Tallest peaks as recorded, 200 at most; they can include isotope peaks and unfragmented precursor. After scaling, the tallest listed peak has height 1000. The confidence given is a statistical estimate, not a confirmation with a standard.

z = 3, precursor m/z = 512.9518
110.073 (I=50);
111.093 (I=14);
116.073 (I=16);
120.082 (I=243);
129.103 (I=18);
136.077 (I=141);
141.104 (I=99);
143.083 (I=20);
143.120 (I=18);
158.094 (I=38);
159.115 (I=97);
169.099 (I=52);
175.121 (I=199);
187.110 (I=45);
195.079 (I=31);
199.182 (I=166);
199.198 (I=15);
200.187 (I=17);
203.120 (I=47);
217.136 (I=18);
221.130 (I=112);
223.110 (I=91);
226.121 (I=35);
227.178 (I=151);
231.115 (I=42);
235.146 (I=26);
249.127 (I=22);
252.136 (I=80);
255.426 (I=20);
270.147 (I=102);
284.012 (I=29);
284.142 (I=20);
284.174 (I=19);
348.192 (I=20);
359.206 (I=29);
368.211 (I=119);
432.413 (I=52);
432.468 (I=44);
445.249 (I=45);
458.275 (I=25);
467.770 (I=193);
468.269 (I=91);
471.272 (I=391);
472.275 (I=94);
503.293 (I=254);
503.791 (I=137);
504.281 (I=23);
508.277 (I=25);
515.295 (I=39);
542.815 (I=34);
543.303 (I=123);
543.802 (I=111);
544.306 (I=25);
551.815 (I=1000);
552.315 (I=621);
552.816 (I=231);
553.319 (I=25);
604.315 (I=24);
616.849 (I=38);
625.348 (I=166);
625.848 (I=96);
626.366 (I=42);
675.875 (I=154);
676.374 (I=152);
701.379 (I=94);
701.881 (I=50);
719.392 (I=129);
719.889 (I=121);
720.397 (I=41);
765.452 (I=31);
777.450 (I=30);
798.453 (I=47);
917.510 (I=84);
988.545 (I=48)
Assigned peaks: 175.121 is y1, 467.770 is y8^2+, 503.293 is y9^2+, 551.815 is y10^2+, 625.348 is y11^2+, 675.875 is y12^2+, 719.392 is y13^2+, 187.110 is b2, 158.094 is y1-NH3, 917.510 is y8-NH3, 988.545 is y9-NH3, 542.815 is y10-H2O^2+, 543.303 is y10-NH3^2+, 169.099 is b2-H2O, 270.147 is b3-H2O, 159.115 is a2, 221.130 is int(TF-CO), 226.121 is int(PAG), 231.115 is int(TF-H2O), 249.127 is int(TF), 120.082 is immonium F, 468.269 is y8^2+ isotope, 503.791 is y9^2+ isotope, 543.802 is y10-NH3^2+ isotope, 544.306 is y10-NH3^2+ 2nd isotope, 552.315 is y10^2+ isotope, 552.816 is y10^2+ 2nd isotope, 553.319 is y10^2+ 3rd isotope, 625.848 is y11^2+ isotope, 676.374 is y12^2+ isotope, 719.889 is y13^2+ isotope, 720.397 is y13^2+ 2nd isotope
ID: VSTFPAGSFQARLR - 90%
Matched intensity: 67%
Precursor neutral mass: 1535.834 Da

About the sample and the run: Species: Homo sapiens. enzyme=trypsin. The experiment used HCD for fragmentation.